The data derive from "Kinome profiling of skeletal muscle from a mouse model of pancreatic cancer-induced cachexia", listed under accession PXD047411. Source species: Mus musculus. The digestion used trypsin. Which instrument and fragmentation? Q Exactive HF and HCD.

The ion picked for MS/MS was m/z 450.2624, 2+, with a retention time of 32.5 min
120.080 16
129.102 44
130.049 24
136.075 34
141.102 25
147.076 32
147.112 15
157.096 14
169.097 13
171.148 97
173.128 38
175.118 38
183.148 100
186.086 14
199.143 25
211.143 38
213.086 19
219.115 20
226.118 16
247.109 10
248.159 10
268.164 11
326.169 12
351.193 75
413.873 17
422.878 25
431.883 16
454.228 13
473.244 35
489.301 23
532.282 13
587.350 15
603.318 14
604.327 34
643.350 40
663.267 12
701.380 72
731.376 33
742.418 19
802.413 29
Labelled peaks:
147.11  y1+ +K
248.16  y2+ +T
489.30  y4+ +LQ
604.33  y5+ +D
701.38  y6+ +P
351.19  y6++
199.14  b2+ +VV
129.10  y1-H2O+
171.15  a2+
326.17  internal PDL
454.23  internal PDLQ
Potential peptides:
- VVPDLQTK (99%)
Modified residues: none | Chemical formula: C40H70N10O13 | Theoretical neutral mass: 898.5124 Da | Error: -2.4 ppm | Explained intensity: 37% | Backbone bonds with an ion: 5 of 7 | Order not fixed by the main ion series: L5-Q6